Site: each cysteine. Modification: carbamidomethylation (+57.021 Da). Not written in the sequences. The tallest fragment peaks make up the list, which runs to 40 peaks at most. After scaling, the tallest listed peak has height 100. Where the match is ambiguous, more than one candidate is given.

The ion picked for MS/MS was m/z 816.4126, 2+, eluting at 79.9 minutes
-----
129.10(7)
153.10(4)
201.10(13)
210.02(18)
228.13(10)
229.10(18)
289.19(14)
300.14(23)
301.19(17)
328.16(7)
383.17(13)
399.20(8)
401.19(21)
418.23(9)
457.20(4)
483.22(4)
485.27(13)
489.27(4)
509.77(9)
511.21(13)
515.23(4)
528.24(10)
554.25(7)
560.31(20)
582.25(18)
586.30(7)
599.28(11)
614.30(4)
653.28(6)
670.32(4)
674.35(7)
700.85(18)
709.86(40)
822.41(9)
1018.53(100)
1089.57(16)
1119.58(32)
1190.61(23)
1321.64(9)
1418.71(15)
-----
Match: GGVPMATPVFDGAKER
Match confidence: good, 90%
Modified residues: none
Precursor error: -1.9 ppm
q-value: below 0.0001
Protein: DNA-directed RNA polymerase subunit beta (rpoB, Q51561)
Protein positions: 1193-1208
Order not fixed by the main ion series: G1-V3, P8-V9, F10-D11, G12-R16
Labelled peaks:
y5+	560.31
y7+ +FD	822.41
y9+ +PV	1018.53
y9++	509.77
y10+ +T	1119.58
y11+ +A	1190.61
y12+ +M	1321.64
y13+ +P	1418.71
y13++	709.86
b7+	614.30
y13-H2O++	700.85
internal-PM-CO	201.10
internal-PM	229.10
internal-PMA	300.14
internal-PMAT	401.19

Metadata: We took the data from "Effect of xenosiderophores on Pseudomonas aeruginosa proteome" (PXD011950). Species of origin: Pseudomonas aeruginosa PAO1. The study asks how Pseudomonas aeruginosa changes its proteome when it senses siderophores made by other microbes (xenosiderophores). PAO1 was grown under iron starvation with or without different xenosiderophores, and cell lysates were analysed by shotgun proteomics in biological triplicates. Conditions of this sample: strain: PAO1; material: cell lysate; medium: iron-starvation medium. The peptides result from digestion with trypsin. Instrument used: Q Exactive.